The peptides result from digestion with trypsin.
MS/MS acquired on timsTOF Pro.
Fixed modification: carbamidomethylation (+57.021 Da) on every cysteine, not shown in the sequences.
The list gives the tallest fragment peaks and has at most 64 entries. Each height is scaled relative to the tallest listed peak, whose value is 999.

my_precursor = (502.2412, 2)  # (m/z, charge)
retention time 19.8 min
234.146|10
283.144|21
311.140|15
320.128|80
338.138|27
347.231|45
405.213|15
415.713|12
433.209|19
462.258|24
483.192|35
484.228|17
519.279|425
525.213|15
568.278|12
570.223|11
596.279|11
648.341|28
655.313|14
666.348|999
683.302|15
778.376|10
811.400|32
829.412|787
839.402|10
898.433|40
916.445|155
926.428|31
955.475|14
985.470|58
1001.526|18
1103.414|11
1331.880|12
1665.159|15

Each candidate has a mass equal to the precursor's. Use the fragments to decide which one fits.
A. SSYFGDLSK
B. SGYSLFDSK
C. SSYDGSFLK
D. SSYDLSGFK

The answer is SSYFGDLSK, option A.

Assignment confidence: near certain
Identified fragments: 234.146: y2+ | 347.231: y3+ | 462.258: y4+ | 519.279: y5+ | 666.348: y6+ | 829.412: y7+ | 916.445: y8+ | 338.138: b3+ | 648.341: y6-H2O+ | 811.400: y7-H2O+ | 898.433: y8-H2O+ | 320.128: b3-H2O+ | 283.144: int. YF-CO | 311.140: int. YF | 433.209: int. FGDL | 483.192: int. YFGD